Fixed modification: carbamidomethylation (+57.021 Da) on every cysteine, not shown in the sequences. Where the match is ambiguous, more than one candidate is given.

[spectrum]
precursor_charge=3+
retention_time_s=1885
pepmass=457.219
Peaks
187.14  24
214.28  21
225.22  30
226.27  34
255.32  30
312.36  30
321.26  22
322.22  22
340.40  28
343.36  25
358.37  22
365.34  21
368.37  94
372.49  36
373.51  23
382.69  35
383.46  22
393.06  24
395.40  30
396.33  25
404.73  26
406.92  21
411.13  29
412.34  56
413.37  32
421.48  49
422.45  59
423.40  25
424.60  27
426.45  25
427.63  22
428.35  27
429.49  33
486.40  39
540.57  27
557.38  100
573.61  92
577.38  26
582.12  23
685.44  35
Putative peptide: SHSWEGEANKPK (very high)
PTMs: none; Theoretical neutral mass: 1368.6422 Da; Cleavages seen: 4 of 11; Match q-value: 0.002; Precursor neutral mass: 1368.635 Da; Peptide ends: one end was not made by the enzyme
Peak identities:
486.40  y4
557.38  y5
573.61  y10++
382.69  y10+++
225.22  b2
312.36  b3
226.27  y2-H2O
372.49  y3 or y7++

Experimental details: Organism of origin: Drosophila melanogaster. Protease used: trypsin. Instrument used: LTQ Orbitrap Elite. Fragmentation used: CID. Expect fragment mass errors of up to 0.5 m/z.